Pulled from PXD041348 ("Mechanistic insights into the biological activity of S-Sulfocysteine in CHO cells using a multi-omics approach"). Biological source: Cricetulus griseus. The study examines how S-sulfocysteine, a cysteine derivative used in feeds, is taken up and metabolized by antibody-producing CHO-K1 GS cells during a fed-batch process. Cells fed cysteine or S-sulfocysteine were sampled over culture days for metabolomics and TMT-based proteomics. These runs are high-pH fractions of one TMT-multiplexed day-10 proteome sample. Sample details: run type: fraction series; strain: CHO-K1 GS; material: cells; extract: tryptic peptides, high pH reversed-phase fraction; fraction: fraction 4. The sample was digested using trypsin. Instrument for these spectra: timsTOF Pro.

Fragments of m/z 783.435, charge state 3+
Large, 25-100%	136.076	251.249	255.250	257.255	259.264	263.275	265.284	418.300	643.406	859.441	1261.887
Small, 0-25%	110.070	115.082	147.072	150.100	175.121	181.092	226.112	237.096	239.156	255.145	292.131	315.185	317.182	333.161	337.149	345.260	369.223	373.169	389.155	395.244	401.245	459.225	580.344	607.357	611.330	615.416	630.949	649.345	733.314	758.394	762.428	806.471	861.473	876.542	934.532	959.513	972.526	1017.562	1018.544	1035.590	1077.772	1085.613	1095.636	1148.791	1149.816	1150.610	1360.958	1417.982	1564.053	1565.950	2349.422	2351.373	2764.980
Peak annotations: 136.076 -> imm. Y | 859.441 -> y(7) | 643.406 -> b(3) | 418.300 -> b(1) | 806.471 -> b(4) | 972.526 -> y(8) | 175.121 -> y(1) | 758.394 -> y(6) | 369.223 -> y(3) | 1017.562 -> b(6)-H2O | 1150.610 -> b(7) | 1085.613 -> y(9) | 1035.590 -> b(6) | 255.145 -> y(2)-NH3 | 615.416 -> a(3) | 1018.544 -> b(6)-NH3 | 611.330 -> y(5) | 934.532 -> b(5) | 733.314 -> int(PQYQTD)
ID: [TMTpro]-LPQYQTDLLLTFNQPPR - 99%
PTMs: a TMTpro tag on the N-terminus
Calculated mass: 2347.2861 Da
Bond coverage: 13 of 16
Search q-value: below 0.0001